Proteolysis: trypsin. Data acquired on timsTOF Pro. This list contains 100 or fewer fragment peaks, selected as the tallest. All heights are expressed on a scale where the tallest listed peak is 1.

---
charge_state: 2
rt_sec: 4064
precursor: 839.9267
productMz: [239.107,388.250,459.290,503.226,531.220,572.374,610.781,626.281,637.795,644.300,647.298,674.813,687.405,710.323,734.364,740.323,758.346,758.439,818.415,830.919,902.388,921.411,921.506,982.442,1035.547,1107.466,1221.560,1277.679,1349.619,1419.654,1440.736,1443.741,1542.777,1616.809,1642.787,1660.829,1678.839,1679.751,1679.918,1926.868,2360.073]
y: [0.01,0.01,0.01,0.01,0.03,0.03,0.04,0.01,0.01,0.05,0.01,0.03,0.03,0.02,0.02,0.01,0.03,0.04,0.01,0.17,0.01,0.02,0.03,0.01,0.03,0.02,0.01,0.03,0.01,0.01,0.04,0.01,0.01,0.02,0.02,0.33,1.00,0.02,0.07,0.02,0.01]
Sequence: HTYELNYADLAGALK (very high)
PTMs: none
Calculated monoisotopic mass: 1677.8362 Da
Precursor mass error: +1.6 ppm
Matched intensity: 73%
Backbone bonds with an ion: 12 of 14
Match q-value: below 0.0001
Precursor neutral mass: 1677.839 Da
Residues the ladder does not order: H1-T2, L14-K15
Ion assignments:
ion	m/z
y4	388.250
y5	459.290
y6	572.374
y7	687.405
y8	758.439
y9	921.506
y10	1035.547
y12	1277.679
y13	1440.736
b4	531.220
b5	644.300
b6	758.346
b7	921.411
b9	1107.466
b10++	610.781
b12++	674.813
b13	1419.654
b13++	710.323
b11-NH3++	637.795
a4	503.226
prec-H2O++	830.919
prec	1678.839